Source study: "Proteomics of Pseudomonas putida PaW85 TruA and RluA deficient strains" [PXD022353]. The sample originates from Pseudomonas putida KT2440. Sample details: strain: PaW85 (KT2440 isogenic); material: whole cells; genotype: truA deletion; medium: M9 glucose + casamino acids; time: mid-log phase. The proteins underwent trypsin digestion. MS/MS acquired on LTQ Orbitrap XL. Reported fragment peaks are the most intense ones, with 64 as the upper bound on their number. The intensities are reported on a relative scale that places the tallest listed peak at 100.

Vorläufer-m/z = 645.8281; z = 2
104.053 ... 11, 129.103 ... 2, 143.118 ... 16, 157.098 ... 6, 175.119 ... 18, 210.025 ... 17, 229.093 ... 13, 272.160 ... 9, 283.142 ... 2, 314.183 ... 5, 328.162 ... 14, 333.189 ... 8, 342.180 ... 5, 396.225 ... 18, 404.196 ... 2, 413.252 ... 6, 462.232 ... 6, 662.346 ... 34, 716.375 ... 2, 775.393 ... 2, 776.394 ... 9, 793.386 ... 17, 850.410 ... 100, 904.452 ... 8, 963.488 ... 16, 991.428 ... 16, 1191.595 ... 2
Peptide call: VGGNLGMSIESAR - very high, 99%
Modifications: none
Molecular formula: C52H91N17O19S
Calculated mass: 1289.6398 Da
Precursor error: +1.4 ppm
Cleavages seen: 9 of 12
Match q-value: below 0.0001
Protein match: histidine kinase (PP_3761, Q88GG3)
Location: 379-391
What each peak is: {"Imm-M": 104.053, "a2": 129.103, "b2": 157.098, "y1": 175.119, "int(GGN)": 229.093, "b4": 328.162, "y3": 333.189, "int(GGNL)": 342.180, "y4": 462.232, "y6": 662.346, "y7": 793.386, "y8": 850.410, "y9": 963.488, "y12": 1191.595}